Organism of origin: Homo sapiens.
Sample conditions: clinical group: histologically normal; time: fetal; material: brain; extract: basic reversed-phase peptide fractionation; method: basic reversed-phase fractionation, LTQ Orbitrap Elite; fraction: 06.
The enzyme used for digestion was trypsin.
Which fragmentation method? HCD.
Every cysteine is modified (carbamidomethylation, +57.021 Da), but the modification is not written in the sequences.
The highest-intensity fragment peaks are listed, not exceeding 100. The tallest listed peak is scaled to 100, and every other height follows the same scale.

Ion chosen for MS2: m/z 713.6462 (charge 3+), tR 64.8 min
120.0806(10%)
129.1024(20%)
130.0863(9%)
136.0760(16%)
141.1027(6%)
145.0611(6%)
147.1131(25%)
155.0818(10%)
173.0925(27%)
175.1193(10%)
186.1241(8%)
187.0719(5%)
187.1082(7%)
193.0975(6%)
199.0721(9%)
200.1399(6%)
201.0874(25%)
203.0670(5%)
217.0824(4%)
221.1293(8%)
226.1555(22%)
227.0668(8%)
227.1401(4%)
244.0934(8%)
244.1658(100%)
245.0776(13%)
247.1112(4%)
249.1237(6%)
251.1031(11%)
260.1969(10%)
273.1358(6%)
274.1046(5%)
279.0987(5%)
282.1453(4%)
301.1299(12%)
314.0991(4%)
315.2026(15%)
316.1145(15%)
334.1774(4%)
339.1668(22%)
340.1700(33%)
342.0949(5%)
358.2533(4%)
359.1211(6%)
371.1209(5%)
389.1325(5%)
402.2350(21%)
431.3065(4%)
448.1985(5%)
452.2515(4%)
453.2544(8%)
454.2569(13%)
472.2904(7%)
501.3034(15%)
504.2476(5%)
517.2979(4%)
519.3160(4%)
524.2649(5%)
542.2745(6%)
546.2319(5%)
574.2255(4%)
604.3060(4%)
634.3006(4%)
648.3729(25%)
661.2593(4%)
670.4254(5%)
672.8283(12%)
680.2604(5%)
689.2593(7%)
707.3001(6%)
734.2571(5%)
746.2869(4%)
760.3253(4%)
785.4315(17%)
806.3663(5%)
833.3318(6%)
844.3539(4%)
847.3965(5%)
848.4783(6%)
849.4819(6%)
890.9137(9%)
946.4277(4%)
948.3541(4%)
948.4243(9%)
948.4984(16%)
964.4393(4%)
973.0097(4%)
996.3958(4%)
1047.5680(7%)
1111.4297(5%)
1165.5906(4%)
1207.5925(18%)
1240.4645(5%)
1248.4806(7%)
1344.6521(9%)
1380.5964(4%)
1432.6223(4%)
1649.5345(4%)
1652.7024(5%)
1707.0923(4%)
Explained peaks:
| m/z | ion |
|---|---|
| 120.0806 | imm(F) |
| 129.1024 | y1-H2O |
| 130.0863 | y1-NH3 |
| 136.0760 | imm(Y) |
| 147.1131 | y1 |
| 226.1555 | y2-H2O |
| 227.1401 | y2-NH3 |
| 244.0934 | b2 |
| 244.1658 | y2 |
| 274.1046 | int. SGE |
| 315.2026 | y3 |
| 334.1774 | int. FVS |
| 359.1211 | b3 |
| 389.1325 | int. EDSG |
| 402.2350 | y4 |
| 448.1985 | int. YHF |
| 501.3034 | y5 |
| 604.3060 | y10²⁺ |
| 648.3729 | y6 |
| 672.8283 | y11²⁺ |
| 746.2869 | b12²⁺ |
| 785.4315 | y7 |
| 847.3965 | y14²⁺ |
| 890.9137 | y15²⁺ |
| 948.4243 | y16²⁺ |
| 948.4984 | y8 |
| 1047.5680 | y9 |
| 1207.5925 | y10 |
| 1344.6521 | y11 |
Peptide call: [Carbamyl]-AEDSGEYHCVYHFVSAPK
Certainty: 99%
PTMs: carbamylation on the N-terminus
Molecular formula: C94H131N25O31S
Precursor mass error: +0.2 ppm
Intensity explained: 46%
Source protein: Neuroplastin (NPTN, Q9Y639)
Location: 210-227
Species: Homo sapiens
Precursor neutral mass: 2137.917 Da
Order not fixed by the main ion series: A1-E2, G5-Y7